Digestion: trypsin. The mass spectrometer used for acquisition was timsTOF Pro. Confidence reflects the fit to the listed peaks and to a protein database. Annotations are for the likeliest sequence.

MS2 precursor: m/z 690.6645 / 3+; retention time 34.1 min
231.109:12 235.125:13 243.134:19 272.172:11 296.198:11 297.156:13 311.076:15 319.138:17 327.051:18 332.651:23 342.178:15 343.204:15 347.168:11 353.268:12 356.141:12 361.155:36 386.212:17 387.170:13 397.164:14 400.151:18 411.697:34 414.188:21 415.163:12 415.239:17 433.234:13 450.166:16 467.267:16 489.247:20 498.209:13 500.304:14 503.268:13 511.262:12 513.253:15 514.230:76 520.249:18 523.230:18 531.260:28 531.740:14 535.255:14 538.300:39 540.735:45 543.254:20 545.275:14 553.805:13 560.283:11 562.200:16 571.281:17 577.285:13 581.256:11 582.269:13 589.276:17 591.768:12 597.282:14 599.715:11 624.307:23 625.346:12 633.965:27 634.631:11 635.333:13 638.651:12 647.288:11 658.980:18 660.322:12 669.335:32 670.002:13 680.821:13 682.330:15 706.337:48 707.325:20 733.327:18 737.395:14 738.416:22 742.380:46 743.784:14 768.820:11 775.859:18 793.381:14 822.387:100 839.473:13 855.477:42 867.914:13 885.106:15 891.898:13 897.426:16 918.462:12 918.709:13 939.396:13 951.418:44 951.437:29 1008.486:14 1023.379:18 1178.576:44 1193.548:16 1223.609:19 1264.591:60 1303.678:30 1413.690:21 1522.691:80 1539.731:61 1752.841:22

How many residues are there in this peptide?
Number of residues: 18.

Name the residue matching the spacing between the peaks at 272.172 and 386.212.
Taking the difference yields 114.040, in agreement with asparagine (N), residue mass 114.043.

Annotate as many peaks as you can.
y(7) (822.387) | y(13)-NH3 (1522.691) | b(5)-NH3 (514.230) | y(13) (1539.731) | y(11) (1264.591) | y(12)(2+) (706.337) | y(9)(2+) (540.735) | M[Oxidation]NV internal (361.155) | y(7)(2+) (411.697) | parent-CH4SO(3+) (669.335) | y(8) (951.437) | b(5) (531.260) | y(16)(3+) (633.965) | y(15) (1752.841) | b(4)-H2O (414.188) | NVQF internal (489.247) | y(6)-H2O (707.325) | y(3) (386.212) | y(10) (1193.548) | NVQ internal (342.178) | b(5)-H2O (513.253) | y(9)-H2O(2+) (531.740) | y(10)(2+) (597.282) | a(5) (503.268) | y(15)-H2O(2+) (867.914) | b(4)-NH3 (415.163) | y(2) (272.172)

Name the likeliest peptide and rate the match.
GLM[Oxidation]NVQFAIEEPHSDNPR, probability 99%